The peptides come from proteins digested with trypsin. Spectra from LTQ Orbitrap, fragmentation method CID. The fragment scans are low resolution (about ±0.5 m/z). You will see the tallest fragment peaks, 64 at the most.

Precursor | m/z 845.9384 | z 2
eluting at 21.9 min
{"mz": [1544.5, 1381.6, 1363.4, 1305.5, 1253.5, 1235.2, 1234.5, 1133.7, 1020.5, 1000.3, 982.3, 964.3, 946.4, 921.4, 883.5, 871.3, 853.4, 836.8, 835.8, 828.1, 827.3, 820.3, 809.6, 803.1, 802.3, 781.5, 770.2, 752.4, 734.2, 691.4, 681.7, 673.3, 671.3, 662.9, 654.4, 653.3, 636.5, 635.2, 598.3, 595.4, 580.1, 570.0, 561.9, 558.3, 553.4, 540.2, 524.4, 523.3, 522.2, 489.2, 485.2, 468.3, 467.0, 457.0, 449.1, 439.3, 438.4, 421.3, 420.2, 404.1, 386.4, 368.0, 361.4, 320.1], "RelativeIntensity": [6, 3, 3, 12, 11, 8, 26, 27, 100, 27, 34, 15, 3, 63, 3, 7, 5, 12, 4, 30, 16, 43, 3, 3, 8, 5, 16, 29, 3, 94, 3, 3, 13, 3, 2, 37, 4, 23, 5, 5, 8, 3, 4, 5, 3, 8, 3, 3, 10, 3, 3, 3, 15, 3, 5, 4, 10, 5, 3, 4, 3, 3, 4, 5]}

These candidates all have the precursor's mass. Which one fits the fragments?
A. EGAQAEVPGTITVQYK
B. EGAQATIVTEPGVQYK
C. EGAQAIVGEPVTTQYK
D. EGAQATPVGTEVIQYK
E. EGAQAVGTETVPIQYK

B

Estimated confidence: 0.99
Annotated peaks: 368.0 is b4-H2O | 420.2 is y3-H2O | 438.4 is y3 | 457.0 is b5 | 540.2 is b6-H2O | 653.3 is b7-H2O or y12++ | 671.3 is b7 | 673.3 is y6-H2O | 691.4 is y6 | 752.4 is b8-H2O | 770.2 is b8 | 781.5 is y15++ | 802.3 is y7-H2O | 803.1 is y7-H2O M+1 | 820.3 is y7 | 836.8 is parent-H2O++ | 853.4 is b9-H2O | 871.3 is b9 | 921.4 is y8 | 982.3 is b10-H2O | 1000.3 is b10 | 1020.5 is y9 | 1133.7 is y10 | 1234.5 is y11 | 1253.5 is b13 | 1305.5 is y12 | 1381.6 is b14 | 1544.5 is b15